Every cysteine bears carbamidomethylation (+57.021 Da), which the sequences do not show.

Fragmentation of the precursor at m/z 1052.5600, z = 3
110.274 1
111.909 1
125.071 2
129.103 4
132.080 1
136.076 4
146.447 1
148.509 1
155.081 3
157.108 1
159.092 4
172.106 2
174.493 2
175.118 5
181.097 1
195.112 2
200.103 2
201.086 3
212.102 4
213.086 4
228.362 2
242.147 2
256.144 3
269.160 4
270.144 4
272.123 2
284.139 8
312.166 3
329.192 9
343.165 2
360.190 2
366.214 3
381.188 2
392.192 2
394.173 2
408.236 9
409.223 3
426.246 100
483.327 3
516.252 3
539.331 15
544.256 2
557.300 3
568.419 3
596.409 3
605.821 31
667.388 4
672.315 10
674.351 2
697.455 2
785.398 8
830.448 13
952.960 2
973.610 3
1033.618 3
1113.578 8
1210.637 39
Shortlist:
1) KALGILTYLGQSAAEAQTQPPWYQLPPGR at M+1 (confidence 0.80)
Explained peaks:
426.246 y4+
1210.637 y10+
605.821 y10++
539.331 y5+
830.448 y7+
672.315 internal PPWYQ
408.236 y4-H2O+
329.192 y3+
1113.578 y9+
284.139 internal PW
785.398 internal PPWYQL
175.118 y1+
136.076 Y immonium
667.388 y6+
159.092 W immonium
155.081 internal PG
483.327 b5+
409.223 y4-NH3+
596.409 b6+
256.144 internal PW-CO
312.166 y3-NH3+
973.610 b9+
568.419 a6+
557.300 y9++
201.086 internal AE
544.256 internal PPWY
195.112 internal PP
272.123 internal AAE
697.455 b7+
242.147 internal QL
381.188 internal PPW
172.106 internal AQ-CO
200.103 internal AQ
157.108 y1-H2O+

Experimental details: Sampled organism(s): Homo sapiens. Which fragmentation method? HCD.